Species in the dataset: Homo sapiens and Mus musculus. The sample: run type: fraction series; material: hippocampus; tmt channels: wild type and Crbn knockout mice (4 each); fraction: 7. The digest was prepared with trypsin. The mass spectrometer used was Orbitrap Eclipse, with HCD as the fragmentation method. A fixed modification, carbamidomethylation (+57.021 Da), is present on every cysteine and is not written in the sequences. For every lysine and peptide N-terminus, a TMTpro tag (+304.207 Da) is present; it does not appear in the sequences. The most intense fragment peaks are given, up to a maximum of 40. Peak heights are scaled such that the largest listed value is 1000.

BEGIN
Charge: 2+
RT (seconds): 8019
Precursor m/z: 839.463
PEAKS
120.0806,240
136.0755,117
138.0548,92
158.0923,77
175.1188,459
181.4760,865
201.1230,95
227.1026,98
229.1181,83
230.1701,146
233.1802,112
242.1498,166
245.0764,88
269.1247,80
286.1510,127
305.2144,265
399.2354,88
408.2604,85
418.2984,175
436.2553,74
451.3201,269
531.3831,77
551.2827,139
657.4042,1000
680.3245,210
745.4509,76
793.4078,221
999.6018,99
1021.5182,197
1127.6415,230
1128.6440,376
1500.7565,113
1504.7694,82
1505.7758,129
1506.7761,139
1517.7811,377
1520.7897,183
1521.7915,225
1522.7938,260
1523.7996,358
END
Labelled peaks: 175.1188: y(1), 657.4042: y(5), 1127.6415: y(9), 436.2553: b(1), 551.2827: b(2), 680.3245: b(3), 793.4078: b(4), 1021.5182: b(6), 158.0923: y(1)-NH3, 286.1510: y(2)-NH3, 399.2354: y(3)-NH3, 408.2604: a(1), 305.2144: tag ion
Suggested sequence: MDELLDLQLQR [99%]
Calculated mass: 1676.9092 Da
Bonds covered: 6 of 10
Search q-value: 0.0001
Protein: Pleckstrin homology domain-containing family A member 6 (Plekha6, Q7TQG1)
Location: 537-547
Organism: Mus musculus
Order taken from the database: L5-D6, L7-Q10